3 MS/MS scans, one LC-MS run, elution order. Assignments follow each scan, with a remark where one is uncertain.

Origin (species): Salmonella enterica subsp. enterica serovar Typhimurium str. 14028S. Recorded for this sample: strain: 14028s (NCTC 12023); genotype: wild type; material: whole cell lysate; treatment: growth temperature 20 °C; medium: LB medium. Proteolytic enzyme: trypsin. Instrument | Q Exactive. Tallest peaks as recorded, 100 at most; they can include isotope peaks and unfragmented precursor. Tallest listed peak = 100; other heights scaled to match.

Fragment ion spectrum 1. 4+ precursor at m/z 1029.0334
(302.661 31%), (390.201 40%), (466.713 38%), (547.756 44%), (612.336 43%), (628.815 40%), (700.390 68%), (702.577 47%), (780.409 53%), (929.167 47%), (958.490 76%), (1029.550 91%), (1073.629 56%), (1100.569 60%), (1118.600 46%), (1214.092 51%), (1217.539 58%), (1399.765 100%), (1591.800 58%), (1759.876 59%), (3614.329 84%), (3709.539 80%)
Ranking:
1. GNVVNLSLGFSHPVDHQLPAGITAEC[+57.0215]PTQTEIVLKGADK (tentative)
Observed mass: 4112.104 Da
Ion assignments: 390.201: y4 | 700.390: y13++ | 780.409: y14++ | 1073.629: y10 | 1118.600: b22-NH3++ | 1399.765: y13 | 1759.876: y16

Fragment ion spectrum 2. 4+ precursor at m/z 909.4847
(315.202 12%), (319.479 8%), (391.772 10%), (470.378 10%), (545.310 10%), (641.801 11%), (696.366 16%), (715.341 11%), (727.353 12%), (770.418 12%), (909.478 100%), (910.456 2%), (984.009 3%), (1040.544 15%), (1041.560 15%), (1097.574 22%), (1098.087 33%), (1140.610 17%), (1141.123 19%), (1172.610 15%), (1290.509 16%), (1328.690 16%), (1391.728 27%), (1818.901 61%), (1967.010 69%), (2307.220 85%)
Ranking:
1. IC[+57.0215]NDLRLLSSGPRAGLNEINLPELQAGSSIMPAK (tentative)
Observed mass: 3633.910 Da
Ion assignments: 315.202: y3 | 770.418: y22+++ | 909.478: precursor++++ | 984.009: b18++ | 1040.544: b19++ | 1097.574: b20++ | 1172.610: b10 | 1328.690: y13 | 1967.010: b18 | 2307.220: b21

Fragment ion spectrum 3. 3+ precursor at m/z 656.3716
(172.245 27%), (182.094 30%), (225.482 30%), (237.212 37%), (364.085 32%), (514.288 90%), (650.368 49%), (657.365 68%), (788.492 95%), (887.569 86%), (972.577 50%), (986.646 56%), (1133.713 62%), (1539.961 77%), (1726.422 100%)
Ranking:
1. QAAFSDTIFVVGTRLLTK (tentative)
Observed mass: 1966.093 Da
Ion assignments: 182.094: b2-H2O | 650.368: precursor-H2O+++ | 788.492: y7 | 887.569: y8 | 986.646: y9 | 1133.713: y10